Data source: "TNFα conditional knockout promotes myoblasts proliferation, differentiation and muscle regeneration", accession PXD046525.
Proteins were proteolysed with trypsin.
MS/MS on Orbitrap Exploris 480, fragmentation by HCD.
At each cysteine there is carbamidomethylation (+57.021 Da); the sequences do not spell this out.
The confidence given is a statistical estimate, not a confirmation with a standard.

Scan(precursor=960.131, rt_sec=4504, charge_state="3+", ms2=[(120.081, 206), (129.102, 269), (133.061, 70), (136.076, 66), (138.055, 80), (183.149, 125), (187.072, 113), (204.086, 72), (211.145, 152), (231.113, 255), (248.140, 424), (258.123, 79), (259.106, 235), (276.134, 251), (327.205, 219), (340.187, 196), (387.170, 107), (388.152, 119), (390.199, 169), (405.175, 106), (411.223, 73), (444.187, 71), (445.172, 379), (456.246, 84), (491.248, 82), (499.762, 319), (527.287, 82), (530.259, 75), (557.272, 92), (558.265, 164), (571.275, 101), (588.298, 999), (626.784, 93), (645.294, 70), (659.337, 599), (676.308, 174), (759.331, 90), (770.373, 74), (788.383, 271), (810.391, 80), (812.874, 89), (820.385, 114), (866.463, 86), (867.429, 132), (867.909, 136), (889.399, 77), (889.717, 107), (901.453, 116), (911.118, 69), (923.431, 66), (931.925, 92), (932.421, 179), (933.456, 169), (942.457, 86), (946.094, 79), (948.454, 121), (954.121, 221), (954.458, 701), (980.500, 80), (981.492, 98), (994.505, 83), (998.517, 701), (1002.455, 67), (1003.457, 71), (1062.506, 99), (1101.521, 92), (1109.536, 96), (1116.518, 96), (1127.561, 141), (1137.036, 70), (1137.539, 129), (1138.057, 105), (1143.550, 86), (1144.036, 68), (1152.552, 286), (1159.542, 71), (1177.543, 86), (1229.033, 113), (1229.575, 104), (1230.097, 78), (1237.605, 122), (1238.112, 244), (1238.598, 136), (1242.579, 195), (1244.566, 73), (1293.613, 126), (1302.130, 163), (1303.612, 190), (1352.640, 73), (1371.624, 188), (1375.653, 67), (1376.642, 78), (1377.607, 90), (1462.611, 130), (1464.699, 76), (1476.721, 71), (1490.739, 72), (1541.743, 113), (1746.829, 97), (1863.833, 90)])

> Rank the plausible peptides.
- QFEGLSDDKLGFGLEDEPLEAPTKEN (prob. 0.99)

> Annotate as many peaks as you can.
588.298 y(5); 954.458 p-NH3(3+); 998.517 y(9); 659.337 y(6); 248.140 a(2); 445.172 b(4)-NH3; 499.762 y(9)(2+); 1152.552 y(21)(2+); 788.383 y(7); 276.134 b(2); 1238.112 y(23)(2+) isotope; 259.106 b(2)-NH3; 954.121 p-H2O(3+); 327.205 internal PTK; 120.081 imm(F); 340.187 internal EPL; 1242.579 y(11); 1371.624 y(12); 932.421 b(17)-NH3(2+); 390.199 y(3); 558.265 b(5)-NH3; 1302.130 y(24)(2+); 211.145 internal PL; 1127.561 y(10); 867.909 b(16)-NH3(2+); 1137.539 b(21)-NH3(2+); 1293.613 y(24)-NH3(2+); 183.149 internal PL-CO; 1237.605 y(23)(2+); 388.152 b(3)-NH3; 901.453 y(8); 1541.743 y(14); 187.072 internal EG; 387.170 b(3)-H2O; 405.175 b(3); 571.275 y(5)-NH3; 981.492 y(9)-NH3; 1109.536 y(10)-H2O; 1116.518 b(10)-NH3; 931.925 b(17)-H2O(2+); 1101.521 b(20)-H2O(2+); 557.272 b(5)-H2O; 759.331 b(7)-H2O; 1863.833 b(17)-NH3; 1143.550 y(21)-H2O(2+); 456.246 internal PTKE; 491.248 y(4); 810.391 b(15)-NH3(2+); 980.500 y(9)-H2O; 258.123 b(2)-H2O; 1376.642 b(13)-H2O; 770.373 y(7)-H2O; 411.223 internal PLEA; 1490.739 b(14)-NH3; 444.187 b(4)-H2O; 1003.457 b(9)-H2O isotope; 1137.036 b(21)-H2O(2+); 645.294 b(6)-NH3; 133.061 y(1); 1144.036 y(21)-NH3(2+); 1375.653 y(25)(2+); 1002.455 b(9)-H2O

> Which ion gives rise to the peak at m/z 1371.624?
Ion y(12) is the peak at m/z 1371.624: the last 12 residues (EDEPLEAPTKEN), charge 1+.

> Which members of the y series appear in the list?
y1, y3, y4, y5, y6, y7, y8, y9, y10, y11, y12, y14, y21, y23, y24 and y25.

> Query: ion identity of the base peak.
The peak at m/z 588.298 is assigned to y(5), which represents the last 5 residues (PTKEN), charge 1+.

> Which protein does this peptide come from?
Erlin-2 (Erlin2, Q8BFZ9), residues 315 to 340.